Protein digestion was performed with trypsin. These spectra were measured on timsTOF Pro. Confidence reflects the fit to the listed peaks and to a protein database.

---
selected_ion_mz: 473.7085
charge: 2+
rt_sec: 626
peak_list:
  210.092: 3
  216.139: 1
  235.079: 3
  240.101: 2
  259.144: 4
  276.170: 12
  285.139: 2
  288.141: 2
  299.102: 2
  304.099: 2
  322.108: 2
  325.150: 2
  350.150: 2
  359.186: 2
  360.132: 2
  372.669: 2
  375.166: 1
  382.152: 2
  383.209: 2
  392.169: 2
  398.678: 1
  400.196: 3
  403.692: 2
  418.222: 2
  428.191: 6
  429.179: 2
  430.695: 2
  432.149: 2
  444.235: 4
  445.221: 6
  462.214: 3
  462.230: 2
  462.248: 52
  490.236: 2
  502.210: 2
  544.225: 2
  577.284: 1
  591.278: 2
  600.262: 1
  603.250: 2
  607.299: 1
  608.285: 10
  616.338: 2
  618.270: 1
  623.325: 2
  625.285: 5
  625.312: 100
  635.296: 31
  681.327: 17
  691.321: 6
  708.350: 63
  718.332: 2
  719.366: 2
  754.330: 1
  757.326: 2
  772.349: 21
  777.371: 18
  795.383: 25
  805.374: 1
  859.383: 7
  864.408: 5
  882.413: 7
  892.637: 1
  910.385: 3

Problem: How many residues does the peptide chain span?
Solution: Residue count: 7.

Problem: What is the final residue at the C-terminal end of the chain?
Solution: R, arginine.

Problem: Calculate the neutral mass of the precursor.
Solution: That works out to 945.402 Da: (m/z − 1.00728) × 2.

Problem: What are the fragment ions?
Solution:
625.312  y4+
708.350  y5-CH4SO+
462.248  y3+
795.383  y6-CH4SO+
772.349  y5+
276.170  y2+
608.285  y4-NH3+
859.383  y6+
445.221  y3-NH3+
259.144  y2-NH3+
444.235  y3-H2O+
350.150  YW internal
304.099  b3-H2O+
322.108  b3+
607.299  y4-H2O+

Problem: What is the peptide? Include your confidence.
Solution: SSM[+15.9949]YWTR, probability 99%

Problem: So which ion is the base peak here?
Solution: It is y4+ at m/z 625.312: the last 4 residues (YWTR), charge 1+.

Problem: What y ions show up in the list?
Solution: y2, y3, y4, y5 and y6.